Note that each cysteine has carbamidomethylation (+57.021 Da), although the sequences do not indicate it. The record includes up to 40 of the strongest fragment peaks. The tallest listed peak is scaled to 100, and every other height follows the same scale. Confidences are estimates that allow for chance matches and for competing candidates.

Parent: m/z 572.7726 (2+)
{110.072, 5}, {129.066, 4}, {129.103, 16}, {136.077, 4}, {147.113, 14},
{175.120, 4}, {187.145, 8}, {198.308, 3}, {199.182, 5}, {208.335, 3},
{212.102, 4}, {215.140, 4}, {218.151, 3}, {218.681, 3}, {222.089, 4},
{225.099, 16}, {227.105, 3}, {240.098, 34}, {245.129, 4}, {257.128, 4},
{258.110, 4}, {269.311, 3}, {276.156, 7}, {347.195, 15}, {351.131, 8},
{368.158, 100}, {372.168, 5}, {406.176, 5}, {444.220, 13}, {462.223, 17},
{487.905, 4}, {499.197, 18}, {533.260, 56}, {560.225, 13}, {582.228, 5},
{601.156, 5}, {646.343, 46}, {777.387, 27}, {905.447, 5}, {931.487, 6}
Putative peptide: (-17.03)-QQQMLADAEK (prob. 99%)
Precursor error: +6.7 ppm | Explained intensity: 77% | From protein: Mastermind-like protein 2 (MAML2, Q8IZL2) | Residues: 774-783 | Protein's organism: Homo sapiens | Measured neutral mass: 1143.531 Da | Residues whose order the peaks leave open: Q1-Q2
Peak assignments:
{110.072, 5} ?, {129.066, 4} ?, {129.103, 16} y1-H2O, {136.077, 4} ?, {147.113, 14} y1,
{175.120, 4} ?, {187.145, 8} ?, {198.308, 3} ?, {199.182, 5} ?, {208.335, 3} ?,
{212.102, 4} a2, {215.140, 4} ?, {218.151, 3} ?, {218.681, 3} ?, {222.089, 4} b2-H2O,
{225.099, 16} ?, {227.105, 3} ?, {240.098, 34} b2, {245.129, 4} ?, {257.128, 4} internal QQ,
{258.110, 4} internal ADA, {269.311, 3} ?, {276.156, 7} y2, {347.195, 15} y3, {351.131, 8} b3-NH3,
{368.158, 100} b3, {372.168, 5} ?, {406.176, 5} ?, {444.220, 13} y8-H2O++, {462.223, 17} y4,
{487.905, 4} ?, {499.197, 18} b4, {533.260, 56} y5, {560.225, 13} ?, {582.228, 5} ?,
{601.156, 5} ?, {646.343, 46} y6, {777.387, 27} y7, {905.447, 5} y8, {931.487, 6} ?

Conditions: The biological source of the sample is Homo sapiens. Fragment ions were generated by HCD.